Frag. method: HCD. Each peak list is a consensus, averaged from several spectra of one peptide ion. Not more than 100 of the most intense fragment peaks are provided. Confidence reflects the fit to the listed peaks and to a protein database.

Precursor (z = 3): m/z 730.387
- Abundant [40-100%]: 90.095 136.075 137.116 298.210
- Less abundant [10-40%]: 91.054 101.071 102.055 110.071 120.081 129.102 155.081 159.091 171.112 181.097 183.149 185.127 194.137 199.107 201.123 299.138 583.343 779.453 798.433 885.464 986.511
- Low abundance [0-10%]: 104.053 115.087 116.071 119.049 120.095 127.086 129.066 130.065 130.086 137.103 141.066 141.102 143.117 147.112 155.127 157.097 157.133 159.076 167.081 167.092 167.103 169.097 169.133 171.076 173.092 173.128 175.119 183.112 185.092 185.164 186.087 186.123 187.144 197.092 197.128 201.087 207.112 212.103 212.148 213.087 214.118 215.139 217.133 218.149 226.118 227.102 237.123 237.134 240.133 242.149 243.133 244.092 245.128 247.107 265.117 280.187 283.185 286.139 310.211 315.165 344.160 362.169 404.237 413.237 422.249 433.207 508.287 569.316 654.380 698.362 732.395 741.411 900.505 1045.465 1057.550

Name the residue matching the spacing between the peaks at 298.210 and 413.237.
The two peaks differ by 115.027; this matches aspartate (D), residue mass 115.027.

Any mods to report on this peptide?
Yes, the peptide carries a heavy SILAC label on R21.

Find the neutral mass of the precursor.
The expression (m/z − 1.00728) × 3 evaluates to 2188.139 Da.

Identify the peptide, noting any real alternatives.
- VGKEFPLPTYATSGSAGLDLR(+10): 99%

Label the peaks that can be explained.
imm E	102.055
imm F	120.081
a2	129.102
imm Y	136.075
b2	157.097
y1	185.127
b4-NH3(2+)	199.107
int(AGL)	242.149
int(GLD)	286.139
y2	298.210
int(GKE)	315.165
int(PTY-H2O)	344.160
int(PTY)	362.169
y3	413.237
int(PTYA)	433.207
y5	583.343
y6	654.380
y7	741.411
y8	798.433
y9	885.464
y10	986.511
y11	1057.550

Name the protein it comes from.
Deoxyuridine 5'-triphosphate nucleotidohydrolase (dut, P06968), residues 14 to 34.